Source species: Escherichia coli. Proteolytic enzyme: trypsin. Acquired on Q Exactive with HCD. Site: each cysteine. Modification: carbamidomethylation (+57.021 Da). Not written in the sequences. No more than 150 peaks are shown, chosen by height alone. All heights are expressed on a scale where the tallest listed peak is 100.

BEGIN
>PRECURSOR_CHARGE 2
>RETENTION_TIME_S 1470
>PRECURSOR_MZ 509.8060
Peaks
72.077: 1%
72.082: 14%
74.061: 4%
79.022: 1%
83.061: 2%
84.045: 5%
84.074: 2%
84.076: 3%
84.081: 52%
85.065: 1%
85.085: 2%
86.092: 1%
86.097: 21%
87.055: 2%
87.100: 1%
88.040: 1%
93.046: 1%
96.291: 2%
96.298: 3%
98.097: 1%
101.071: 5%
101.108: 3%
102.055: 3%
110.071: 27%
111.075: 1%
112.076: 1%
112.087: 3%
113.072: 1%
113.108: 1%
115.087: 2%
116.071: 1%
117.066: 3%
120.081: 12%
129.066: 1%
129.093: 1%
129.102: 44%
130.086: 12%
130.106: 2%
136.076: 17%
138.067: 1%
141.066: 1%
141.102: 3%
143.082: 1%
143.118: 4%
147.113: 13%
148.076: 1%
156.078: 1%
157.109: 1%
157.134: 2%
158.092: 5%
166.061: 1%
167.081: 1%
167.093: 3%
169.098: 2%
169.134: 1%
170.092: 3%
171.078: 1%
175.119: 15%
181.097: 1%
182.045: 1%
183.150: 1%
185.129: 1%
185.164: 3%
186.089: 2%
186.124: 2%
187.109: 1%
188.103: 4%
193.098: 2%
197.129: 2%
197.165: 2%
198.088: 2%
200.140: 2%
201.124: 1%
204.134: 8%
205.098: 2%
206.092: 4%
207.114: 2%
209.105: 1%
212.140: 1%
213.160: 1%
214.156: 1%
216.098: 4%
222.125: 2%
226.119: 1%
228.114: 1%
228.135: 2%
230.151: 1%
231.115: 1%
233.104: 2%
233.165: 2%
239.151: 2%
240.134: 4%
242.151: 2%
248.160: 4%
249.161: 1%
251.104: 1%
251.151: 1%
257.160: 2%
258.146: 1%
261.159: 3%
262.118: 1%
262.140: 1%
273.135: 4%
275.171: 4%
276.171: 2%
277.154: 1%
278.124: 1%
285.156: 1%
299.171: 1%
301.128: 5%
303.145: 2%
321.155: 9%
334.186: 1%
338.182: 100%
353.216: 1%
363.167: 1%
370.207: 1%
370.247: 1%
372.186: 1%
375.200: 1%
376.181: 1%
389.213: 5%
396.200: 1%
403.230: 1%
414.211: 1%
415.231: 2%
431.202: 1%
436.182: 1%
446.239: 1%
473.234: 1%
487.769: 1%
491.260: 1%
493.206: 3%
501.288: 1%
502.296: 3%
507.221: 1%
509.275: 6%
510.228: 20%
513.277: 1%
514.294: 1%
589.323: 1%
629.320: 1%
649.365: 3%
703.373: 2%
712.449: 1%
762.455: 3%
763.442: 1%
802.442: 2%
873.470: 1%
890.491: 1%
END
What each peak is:
imm. Q-NH3 84.045
imm. K-NH3 84.081
imm. K-NH3 M+1 85.085
imm. L/I 86.097
imm. N 87.055
imm. L/I M+1 87.100
imm. Q 101.071
a1 101.108
imm. F 120.081
y1-H2O 129.102
y1-NH3 130.086
y1-H2O M+1 130.106
y1 147.113
y2-H2O 186.124
y2-NH3 187.109
y2 204.134
b2-H2O 239.151
b2-NH3 240.134
b2 257.160
y3-NH3 258.146
y3 275.171
b3-NH3 353.216
b3 370.247
y4-NH3 372.186
y4 389.213
p-NH3^2 501.288
y5 502.296
y6 649.365
y7 762.455
Best hit: KQLFLNAGK
Estimated probability: 99%
Alternative assignments: n/a
Mods: none | Theoretical neutral mass: 1017.5971 Da | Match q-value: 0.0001 | Protein: Dihydroxy-acid dehydratase (ilvD, Q8XAV1) | Protein positions: 229-237 | Species: Escherichia coli | Precursor neutral mass: 1017.597 Da